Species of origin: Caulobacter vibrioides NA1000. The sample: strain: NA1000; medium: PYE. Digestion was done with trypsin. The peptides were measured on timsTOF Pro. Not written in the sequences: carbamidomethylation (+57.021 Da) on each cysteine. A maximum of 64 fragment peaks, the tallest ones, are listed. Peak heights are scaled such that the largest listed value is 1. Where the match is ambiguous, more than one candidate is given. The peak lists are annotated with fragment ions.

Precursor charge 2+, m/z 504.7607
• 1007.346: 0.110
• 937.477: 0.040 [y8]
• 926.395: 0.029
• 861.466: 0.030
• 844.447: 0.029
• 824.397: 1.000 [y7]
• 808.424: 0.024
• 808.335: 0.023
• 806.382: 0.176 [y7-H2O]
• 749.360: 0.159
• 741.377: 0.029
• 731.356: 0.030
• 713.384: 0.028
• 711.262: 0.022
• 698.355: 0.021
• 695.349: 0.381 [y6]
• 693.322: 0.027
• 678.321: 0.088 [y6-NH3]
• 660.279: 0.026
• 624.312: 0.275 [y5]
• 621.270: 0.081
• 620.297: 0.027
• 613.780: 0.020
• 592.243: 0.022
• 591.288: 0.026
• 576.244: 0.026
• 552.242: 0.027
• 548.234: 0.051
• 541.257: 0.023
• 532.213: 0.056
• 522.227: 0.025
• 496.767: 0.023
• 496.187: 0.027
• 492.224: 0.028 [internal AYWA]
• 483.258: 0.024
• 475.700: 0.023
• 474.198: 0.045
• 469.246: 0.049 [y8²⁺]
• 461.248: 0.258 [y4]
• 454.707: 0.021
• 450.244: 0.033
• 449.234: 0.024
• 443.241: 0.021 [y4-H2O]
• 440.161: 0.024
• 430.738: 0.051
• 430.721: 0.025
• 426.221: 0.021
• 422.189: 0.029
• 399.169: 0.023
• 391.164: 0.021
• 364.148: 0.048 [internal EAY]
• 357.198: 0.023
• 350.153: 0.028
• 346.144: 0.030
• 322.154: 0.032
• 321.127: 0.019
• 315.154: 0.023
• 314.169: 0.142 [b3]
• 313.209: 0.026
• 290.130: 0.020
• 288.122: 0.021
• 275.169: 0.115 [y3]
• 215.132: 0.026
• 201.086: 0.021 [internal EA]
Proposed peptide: ALEAYWAGK, 0.99
Chemical formula: C48H69N11O13 | Calculated mass: 1007.5076 Da | Measured neutral mass: 1007.507 Da | Order not shown by the fragments: A7-K9